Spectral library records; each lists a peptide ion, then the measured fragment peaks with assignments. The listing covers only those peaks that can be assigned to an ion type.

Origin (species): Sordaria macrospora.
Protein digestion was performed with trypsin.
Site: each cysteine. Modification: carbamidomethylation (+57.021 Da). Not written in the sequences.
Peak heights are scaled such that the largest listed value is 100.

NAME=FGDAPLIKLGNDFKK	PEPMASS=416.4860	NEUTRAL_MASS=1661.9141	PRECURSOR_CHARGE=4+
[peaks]
129.102 | 69 y1-H2O
130.086 | 8 y1-NH3
141.102 | 5 int. AP-CO
145.061 | 5 int. GD-CO
147.113 | 15 y1
159.076 | 13 int. DA-CO
169.097 | 3 int. AP
173.055 | 17 int. GD
177.102 | 11 a2
187.072 | 4 int. DA
205.097 | 7 b2
242.186 | 7 int. IK
244.093 | 8 int. GDA
275.208 | 9 y2
276.171 | 5 int. FK
282.181 | 4 int. APL
320.123 | 12 b3
324.228 | 9 int. PLI
363.167 | 4 a4
391.159 | 8 b4
422.276 | 14 y3
452.324 | 3 int. PLIK
466.767 | 3 y8-NH3++
488.215 | 4 b5
537.304 | 4 y4
651.344 | 3 y5
708.366 | 31 y6
803.440 | 10 y7-H2O
804.430 | 5 y7-NH3
821.452 | 47 y7
949.545 | 46 y8
1062.628 | 34 y9
1157.710 | 2 y10-H2O
1175.724 | 23 y10
1254.753 | 7 y11-H2O
1272.763 | 100 y11
1343.808 | 7 y12
$$$$
Reliability: 99%

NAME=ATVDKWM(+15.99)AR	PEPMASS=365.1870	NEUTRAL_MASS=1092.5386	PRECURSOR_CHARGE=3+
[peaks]
84.081 | 19 K-NH3 immonium
145.097 | 62 a2
155.081 | 3 b2-H2O
159.091 | 2 W immonium
173.092 | 33 b2
173.128 | 65 int. TV-CO
175.118 | 10 y1
183.113 | 14 int. TV-H2O
187.108 | 8 int. VD-CO
201.124 | 9 int. TV
215.102 | 7 int. VD
244.128 | 20 int. DK
246.156 | 10 y2
254.150 | 3 b3-H2O
322.188 | 7 y5-CH4SO++
329.192 | 21 y3-CH4SO
343.197 | 2 int. VDK
345.673 | 8 y5-NH3++
354.186 | 30 y5++
393.191 | 24 y3
402.693 | 3 y6-H2O++
429.234 | 13 y7-CH4SO++
430.207 | 3 int. DKW
452.225 | 3 y7-H2O++
461.233 | 22 y7++
479.758 | 8 y8-CH4SO++
511.756 | 9 y8++
515.273 | 67 y4-CH4SO
579.271 | 97 y4
643.367 | 19 y5-CH4SO
707.371 | 20 y5
758.394 | 34 y6-CH4SO
822.394 | 100 y6
$$$$
Reliability: 99%

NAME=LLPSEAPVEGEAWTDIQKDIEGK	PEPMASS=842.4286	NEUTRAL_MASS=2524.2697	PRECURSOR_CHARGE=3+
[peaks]
185.092 | 13 int. PS
197.128 | 4 int. PV
199.181 | 22 a2
204.134 | 9 y2
227.175 | 7 b2
288.119 | 6 int. SEA
296.124 | 11 int. PSE-H2O
314.135 | 14 int. PSE
326.170 | 5 int. PVE
333.177 | 5 y3
357.176 | 4 int. DIQ
385.171 | 25 int. PSEA
446.259 | 7 y4
512.236 | 6 int. PVEGE
561.286 | 7 y5
581.294 | 4 int. PSEAPV
583.268 | 8 int. PVEGEA
689.381 | 8 y6
767.039 | 4 y21+++
800.413 | 3 y7-NH3
817.443 | 8 y7
930.524 | 10 y8
1045.556 | 11 y9
1049.511 | 3 y19-NH3++
1058.002 | 3 y19++
1141.550 | 3 y21-NH3++
1146.595 | 26 y10
1332.682 | 20 y11
1403.720 | 13 y12
1532.755 | 3 y13
1589.789 | 15 y14
1718.820 | 12 y15
1896.923 | 9 y17-H2O
1914.938 | 100 y17
1985.977 | 33 y18
$$$$
Reliability: 99%